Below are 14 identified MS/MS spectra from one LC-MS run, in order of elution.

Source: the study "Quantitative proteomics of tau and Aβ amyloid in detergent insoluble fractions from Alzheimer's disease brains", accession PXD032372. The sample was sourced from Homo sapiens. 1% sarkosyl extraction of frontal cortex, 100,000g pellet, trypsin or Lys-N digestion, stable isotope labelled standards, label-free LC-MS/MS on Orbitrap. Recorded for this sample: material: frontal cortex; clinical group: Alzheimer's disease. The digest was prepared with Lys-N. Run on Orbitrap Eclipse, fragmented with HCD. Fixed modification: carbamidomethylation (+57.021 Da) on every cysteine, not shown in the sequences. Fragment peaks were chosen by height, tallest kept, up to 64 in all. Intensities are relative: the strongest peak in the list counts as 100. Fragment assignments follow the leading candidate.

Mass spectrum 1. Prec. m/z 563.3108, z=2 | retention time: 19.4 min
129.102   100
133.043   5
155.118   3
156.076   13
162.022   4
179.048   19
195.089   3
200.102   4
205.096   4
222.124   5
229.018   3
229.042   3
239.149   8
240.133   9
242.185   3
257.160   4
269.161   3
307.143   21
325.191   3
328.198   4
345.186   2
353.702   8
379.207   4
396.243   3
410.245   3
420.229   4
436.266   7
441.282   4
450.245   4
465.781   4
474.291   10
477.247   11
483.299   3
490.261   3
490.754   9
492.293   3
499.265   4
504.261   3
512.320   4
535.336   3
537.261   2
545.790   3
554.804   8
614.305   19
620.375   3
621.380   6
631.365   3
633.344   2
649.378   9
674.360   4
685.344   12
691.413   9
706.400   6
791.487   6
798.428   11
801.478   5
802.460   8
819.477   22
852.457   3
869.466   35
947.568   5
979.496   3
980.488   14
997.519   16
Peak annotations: 133.04 imm(C(cam)), 179.05 y1, 195.09 int(HG), 200.10 int(QA), 239.15 b2-H2O, 240.13 b2-NH3, 242.19 int(LK), 257.16 b2, 307.14 y2, 325.19 b6^2, 328.20 b3, 345.19 b7-NH3^2, 353.70 b7^2, 379.21 int(LAHG), 410.25 b8^2, 420.23 y3, 436.27 int(HGLK), 441.28 b4, 465.78 b9-NH3^2, 474.29 b9^2, 477.25 y4, 490.75 y9-NH3^2, 499.27 y9^2, 512.32 b5, 554.80 prec-NH3^2, 614.31 y5, 621.38 a6, 631.37 b6-H2O, 649.38 b6, 685.34 y6, 706.40 b7, 791.49 a8, 798.43 y7, 801.48 b8-H2O, 802.46 b8-NH3, 819.48 b8, 869.47 y8, 947.57 b9, 980.49 y9-NH3, 997.52 y9
Top candidate: KQALAHGLKC [firm, 99%]

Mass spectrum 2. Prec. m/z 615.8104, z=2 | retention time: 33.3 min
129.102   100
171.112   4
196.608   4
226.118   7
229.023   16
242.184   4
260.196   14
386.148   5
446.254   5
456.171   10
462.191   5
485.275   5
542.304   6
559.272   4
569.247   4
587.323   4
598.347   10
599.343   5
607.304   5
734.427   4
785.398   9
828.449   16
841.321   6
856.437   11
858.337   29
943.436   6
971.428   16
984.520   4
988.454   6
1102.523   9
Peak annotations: 226.12 b2-NH3, 260.20 y2, 386.15 b3-NH3, 456.17 int(PDQD), 485.28 int(QDLK), 599.34 y5-NH3, 607.30 prec-NH3^2, 828.45 y7, 841.32 b7-NH3, 858.34 b7, 943.44 a8, 971.43 b8, 1102.52 y9
Top candidate: KNCPDQDLKI [good, 90%]

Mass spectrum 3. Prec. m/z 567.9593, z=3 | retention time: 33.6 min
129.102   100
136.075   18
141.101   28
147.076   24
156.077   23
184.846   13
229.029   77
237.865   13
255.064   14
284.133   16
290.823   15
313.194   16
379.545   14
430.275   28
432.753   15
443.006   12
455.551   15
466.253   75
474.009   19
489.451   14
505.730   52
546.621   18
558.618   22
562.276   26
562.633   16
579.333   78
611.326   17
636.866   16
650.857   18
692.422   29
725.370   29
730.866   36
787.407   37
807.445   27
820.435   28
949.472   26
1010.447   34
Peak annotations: 466.25 y4, 505.73 b9^2, 562.28 b10^2, 579.33 y5, 692.42 y6, 725.37 b13^2, 807.45 y7, 1010.45 b9
Top candidate: KDLHDANTDLIGRHP [good, 90%]

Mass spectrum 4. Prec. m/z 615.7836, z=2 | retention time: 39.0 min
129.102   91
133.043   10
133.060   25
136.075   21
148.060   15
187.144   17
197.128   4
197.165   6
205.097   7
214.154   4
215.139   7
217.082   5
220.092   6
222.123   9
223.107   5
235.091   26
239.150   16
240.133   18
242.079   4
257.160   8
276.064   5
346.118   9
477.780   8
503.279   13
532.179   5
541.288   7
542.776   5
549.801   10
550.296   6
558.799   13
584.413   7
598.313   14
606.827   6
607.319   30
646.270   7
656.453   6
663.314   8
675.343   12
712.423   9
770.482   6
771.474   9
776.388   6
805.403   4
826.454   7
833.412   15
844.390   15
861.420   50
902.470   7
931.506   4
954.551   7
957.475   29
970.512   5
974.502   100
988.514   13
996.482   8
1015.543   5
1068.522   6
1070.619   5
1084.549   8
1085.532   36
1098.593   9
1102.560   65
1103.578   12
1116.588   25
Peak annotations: 136.08 imm(Y), 148.06 y1, 217.08 y2-H2O, 235.09 y2, 663.31 b6, 776.39 b7, 833.41 b8, 996.48 b9
Top candidate: KAYGENIGYSE [good, 90%]
Apparently also in the isolation window: KQIWRIEGSN (2+), giving 133.06 y1, 220.09 y2, 257.16 b2, 675.34 y6, 712.42 b5, 861.42 y7, 954.55 b7, 974.50 y8, 1102.56 y9

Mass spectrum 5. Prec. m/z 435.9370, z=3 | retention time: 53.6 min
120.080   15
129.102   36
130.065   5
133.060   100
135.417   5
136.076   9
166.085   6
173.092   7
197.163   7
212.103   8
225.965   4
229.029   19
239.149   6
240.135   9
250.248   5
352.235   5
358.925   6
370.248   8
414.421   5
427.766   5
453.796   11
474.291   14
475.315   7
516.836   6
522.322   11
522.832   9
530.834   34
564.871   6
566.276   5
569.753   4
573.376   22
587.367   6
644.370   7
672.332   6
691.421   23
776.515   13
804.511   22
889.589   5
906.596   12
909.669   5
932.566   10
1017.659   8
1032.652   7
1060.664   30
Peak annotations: 120.08 b2-H2O^2, 133.06 y1, 212.10 int(GPG), 239.15 b2-H2O, 240.14 b2-NH3, 352.24 b3-H2O, 370.25 b3, 453.80 b8^2, 522.32 b10-NH3^2, 530.83 b10^2, 587.37 b11^2, 906.60 b8, 1060.66 b10
Top candidate: KQIPRILGPGLN [good, 90%]

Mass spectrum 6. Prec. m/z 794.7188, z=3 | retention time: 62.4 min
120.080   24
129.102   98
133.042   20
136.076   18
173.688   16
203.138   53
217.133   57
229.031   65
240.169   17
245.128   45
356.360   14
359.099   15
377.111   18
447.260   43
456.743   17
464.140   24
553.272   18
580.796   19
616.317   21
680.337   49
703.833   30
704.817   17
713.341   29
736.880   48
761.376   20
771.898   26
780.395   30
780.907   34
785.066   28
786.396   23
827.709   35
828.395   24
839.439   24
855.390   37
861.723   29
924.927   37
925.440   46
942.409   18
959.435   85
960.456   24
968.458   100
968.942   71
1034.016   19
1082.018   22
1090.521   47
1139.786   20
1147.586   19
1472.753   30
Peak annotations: 120.08 imm(F), 133.04 imm(C(cam)), 203.14 y2, 359.10 int(SCE-H2O), 377.11 int(SCE), 447.26 y4, 456.74 b9-H2O^2, 464.14 int(SCES), 680.34 b13^2, 736.88 b14^2, 780.40 b15^2, 924.93 b17^2, 959.44 b18-H2O^2, 968.46 b18^2, 1472.75 b14
Top candidate: KVKATGEESTQAEISCESPFLA [good, 90%]

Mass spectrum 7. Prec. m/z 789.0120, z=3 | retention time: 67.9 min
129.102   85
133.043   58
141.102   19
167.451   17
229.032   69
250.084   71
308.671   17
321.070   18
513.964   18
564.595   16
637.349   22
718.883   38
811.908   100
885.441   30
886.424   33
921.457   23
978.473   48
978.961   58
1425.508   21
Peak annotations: 133.04 imm(C(cam)), 250.08 y2, 321.07 int(CC), 637.35 b11^2, 718.88 b12^2, 811.91 b14^2, 885.44 b15^2, 978.47 b17^2
Top candidate: KLCTVATLRETYGEM(+15.99)ADCCA [good, 90%]

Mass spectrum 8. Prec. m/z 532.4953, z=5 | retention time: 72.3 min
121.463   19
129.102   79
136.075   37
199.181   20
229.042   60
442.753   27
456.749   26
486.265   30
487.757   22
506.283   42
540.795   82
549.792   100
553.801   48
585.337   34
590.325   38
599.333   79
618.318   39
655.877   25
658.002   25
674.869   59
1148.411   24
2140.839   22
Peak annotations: 456.75 b8^2, 506.28 b9^2, 540.80 b10-H2O^2, 549.79 b10^2, 553.80 y12^2, 590.33 b11-H2O^2, 599.33 b11^2, 618.32 y13^2, 655.88 b12^2, 674.87 y14^2
Top candidate: KNSDRTPLVSVLLEGPPHSGKTALAA [good, 90%]

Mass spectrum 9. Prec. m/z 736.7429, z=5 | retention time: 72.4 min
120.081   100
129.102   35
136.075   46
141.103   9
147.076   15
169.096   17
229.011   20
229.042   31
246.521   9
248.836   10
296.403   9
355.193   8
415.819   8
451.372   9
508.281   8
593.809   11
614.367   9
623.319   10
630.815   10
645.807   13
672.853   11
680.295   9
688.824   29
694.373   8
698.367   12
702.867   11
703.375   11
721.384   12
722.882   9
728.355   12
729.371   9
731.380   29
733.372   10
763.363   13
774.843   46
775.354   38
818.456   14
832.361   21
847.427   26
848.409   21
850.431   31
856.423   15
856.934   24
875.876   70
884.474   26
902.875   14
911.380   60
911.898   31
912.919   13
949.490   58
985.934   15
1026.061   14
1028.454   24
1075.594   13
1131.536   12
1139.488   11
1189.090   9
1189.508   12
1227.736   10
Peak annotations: 120.08 imm(F), 129.10 b2^2, 136.08 imm(Y), 141.10 int(PA-CO), 147.08 y1, 169.10 int(PA), 593.81 b11-H2O^2, 688.82 y12^2, 702.87 b13^2, 703.38 b6-H2O, 721.38 b6, 722.88 b14-NH3^2, 731.38 b14^2, 774.84 y14^2, 832.36 y15^2, 847.43 b16-H2O^2, 850.43 b7, 856.42 b16^2, 875.88 y16^2, 884.47 y7, 902.88 y17-NH3^2, 911.38 y17^2, 949.49 b8, 1028.45 y19^2, 1131.54 y9
Top candidate: KKYSDVEVPASVTGYSFASDGDSGTCSPLRHSFQ [good, 90%]

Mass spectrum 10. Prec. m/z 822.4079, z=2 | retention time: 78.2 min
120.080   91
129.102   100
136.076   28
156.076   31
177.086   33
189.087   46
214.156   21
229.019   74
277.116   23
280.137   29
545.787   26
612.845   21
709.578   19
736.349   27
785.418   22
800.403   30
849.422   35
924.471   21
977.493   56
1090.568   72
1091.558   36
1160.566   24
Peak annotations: 120.08 imm(F), 177.09 y2, 545.79 b10^2, 736.35 b7, 849.42 b8, 977.49 b9, 1090.57 b10
Top candidate: KFAGQM(+15.99)GIQLFETSA [good, 90%]

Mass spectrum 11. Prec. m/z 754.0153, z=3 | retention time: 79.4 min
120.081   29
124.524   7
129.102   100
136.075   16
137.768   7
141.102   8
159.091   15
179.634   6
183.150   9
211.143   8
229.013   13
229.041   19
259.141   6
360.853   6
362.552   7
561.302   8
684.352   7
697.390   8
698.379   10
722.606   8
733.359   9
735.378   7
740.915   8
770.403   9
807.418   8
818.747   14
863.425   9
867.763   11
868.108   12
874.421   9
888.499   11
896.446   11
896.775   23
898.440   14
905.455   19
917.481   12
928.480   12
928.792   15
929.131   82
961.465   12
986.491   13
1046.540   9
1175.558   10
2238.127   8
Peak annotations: 120.08 imm(F), 159.09 imm(W), 259.14 b2-NH3, 561.30 y4, 917.48 y7, 1046.54 y8, 1175.56 y9
Top candidate: KFFWEM(+15.99)AEEEGWIREKE [good, 90%]

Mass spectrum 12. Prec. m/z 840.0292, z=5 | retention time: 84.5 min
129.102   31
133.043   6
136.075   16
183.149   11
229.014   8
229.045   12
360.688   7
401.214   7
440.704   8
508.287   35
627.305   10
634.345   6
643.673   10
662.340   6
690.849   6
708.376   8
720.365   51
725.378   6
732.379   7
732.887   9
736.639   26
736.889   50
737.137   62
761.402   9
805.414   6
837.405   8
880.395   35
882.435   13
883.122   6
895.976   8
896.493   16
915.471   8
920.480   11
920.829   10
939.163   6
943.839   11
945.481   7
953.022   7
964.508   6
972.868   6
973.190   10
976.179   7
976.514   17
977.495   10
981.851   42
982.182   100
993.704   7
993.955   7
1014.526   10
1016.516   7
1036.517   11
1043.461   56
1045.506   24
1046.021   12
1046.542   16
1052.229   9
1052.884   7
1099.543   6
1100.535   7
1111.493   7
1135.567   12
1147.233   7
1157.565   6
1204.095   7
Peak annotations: 133.04 imm(C(cam)), 136.08 imm(Y), 360.69 y6^2, 440.70 y7^2, 508.29 y4, 627.31 y10^2, 720.37 y6, 880.40 y7, 895.98 b16^2, 943.84 b26^3, 964.51 b17^2, 981.85 b27^3, 982.18 b27^3 iso1, 1043.46 y8, 1099.54 y19^2
Top candidate: KAVAFQNPQTHVIENLHAAAYRNALANPLYCPDYRIG [good, 90%]

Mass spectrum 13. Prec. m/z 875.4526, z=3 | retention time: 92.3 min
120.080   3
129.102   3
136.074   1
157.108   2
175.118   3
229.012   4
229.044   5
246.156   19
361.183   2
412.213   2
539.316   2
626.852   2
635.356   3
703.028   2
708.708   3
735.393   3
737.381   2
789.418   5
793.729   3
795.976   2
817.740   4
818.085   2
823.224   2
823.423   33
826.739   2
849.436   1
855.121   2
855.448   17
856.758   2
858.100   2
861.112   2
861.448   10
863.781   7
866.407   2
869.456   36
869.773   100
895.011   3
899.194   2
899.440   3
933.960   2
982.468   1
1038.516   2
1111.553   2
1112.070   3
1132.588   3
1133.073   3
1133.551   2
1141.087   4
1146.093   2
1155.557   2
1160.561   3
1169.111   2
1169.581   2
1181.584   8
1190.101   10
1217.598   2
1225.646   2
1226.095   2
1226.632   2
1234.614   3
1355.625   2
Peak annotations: 157.11 y1-H2O, 175.12 y1, 246.16 y2, 361.18 y3, 626.85 y10-NH3^2, 635.36 y10^2, 735.39 y12^2, 789.42 y19^3, 855.45 y7-NH3, 869.46 prec-H2O^3, 869.77 prec-NH3^3, 933.96 b15^2, 1132.59 b18^2, 1155.56 b9, 1181.58 b19-NH3^2, 1190.10 b19^2, 1355.63 b11
Top candidate: (+42.01)-SELEQLRQEAEQLRNQIRDAR [good, 90%]

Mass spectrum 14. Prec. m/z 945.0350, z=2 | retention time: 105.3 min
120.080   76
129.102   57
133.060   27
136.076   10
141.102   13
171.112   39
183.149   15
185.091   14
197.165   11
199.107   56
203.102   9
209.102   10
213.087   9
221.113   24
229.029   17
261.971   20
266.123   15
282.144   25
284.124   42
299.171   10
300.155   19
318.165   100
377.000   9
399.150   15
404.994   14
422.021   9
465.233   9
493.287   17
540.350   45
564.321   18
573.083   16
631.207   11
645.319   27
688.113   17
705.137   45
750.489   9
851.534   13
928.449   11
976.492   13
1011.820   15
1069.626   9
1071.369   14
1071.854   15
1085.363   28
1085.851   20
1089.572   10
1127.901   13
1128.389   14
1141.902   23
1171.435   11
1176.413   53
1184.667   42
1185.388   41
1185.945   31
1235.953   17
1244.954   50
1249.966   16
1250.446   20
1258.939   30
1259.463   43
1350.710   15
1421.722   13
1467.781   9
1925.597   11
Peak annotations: 120.08 imm(F), 976.49 y9, 1089.57 y10, 1350.71 y12, 1421.72 y13
Top candidate: KILLANFLAQTEALMRG [good, 90%]